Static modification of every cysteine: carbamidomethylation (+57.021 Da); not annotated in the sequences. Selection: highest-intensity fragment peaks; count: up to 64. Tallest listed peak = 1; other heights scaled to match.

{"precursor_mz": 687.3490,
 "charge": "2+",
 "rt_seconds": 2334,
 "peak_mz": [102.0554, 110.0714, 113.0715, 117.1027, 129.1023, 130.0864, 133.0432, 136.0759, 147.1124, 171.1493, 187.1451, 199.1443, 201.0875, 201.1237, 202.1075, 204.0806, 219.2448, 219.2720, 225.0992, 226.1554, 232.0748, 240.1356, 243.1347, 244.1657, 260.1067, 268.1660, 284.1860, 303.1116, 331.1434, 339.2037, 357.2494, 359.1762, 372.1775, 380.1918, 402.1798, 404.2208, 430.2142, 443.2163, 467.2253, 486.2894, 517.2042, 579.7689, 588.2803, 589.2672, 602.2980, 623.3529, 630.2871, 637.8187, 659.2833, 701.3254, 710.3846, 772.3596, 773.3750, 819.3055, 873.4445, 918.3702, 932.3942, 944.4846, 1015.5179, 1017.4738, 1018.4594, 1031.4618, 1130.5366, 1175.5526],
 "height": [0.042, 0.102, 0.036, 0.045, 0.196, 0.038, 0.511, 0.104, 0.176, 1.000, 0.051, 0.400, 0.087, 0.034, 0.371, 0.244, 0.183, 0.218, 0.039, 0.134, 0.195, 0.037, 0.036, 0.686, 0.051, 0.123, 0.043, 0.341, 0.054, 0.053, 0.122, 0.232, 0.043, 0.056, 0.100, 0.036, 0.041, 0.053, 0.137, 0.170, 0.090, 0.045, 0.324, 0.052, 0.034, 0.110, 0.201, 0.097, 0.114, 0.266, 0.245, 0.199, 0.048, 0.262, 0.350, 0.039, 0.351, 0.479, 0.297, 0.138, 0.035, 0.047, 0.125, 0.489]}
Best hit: VVCAAYSHELPK 99%
Mods: only the fixed ones
Molecular formula: C61H96N16O18S
Error: +1.8 ppm
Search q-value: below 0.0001
Observed mass: 1372.683 Da
Fragment ions: 102.06 immonium E, 110.07 immonium H, 129.10 y1-H2O, 130.09 y1-NH3, 133.04 immonium C(cam), 136.08 immonium Y, 147.11 y1, 171.15 a2, 199.14 b2, 204.08 CA-CO internal, 225.10 SH internal, 226.16 y2-H2O, 232.07 CA internal, 243.13 EL internal, 244.17 y2, 260.11 VC internal, 303.11 CAA internal, 331.14 VCA internal, 357.25 y3, 359.18 b3, 380.19 HEL internal, 402.18 VCAA internal, 430.21 b4, 467.23 SHEL internal, 486.29 y4, 517.20 YSHE internal, 579.77 y10-NH3++, 588.28 y10++, 623.35 y5, 637.82 y11++, 710.38 y6, 873.44 y7, 944.48 y8, 1015.52 y9, 1130.54 b10, 1175.55 y10

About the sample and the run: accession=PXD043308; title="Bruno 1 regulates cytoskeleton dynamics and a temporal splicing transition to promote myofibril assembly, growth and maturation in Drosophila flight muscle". The biological source of the sample is Drosophila melanogaster. Sample details: material: flight muscle. Digestion protease: trypsin. MS instrument: Q Exactive HF | fragmentation: HCD.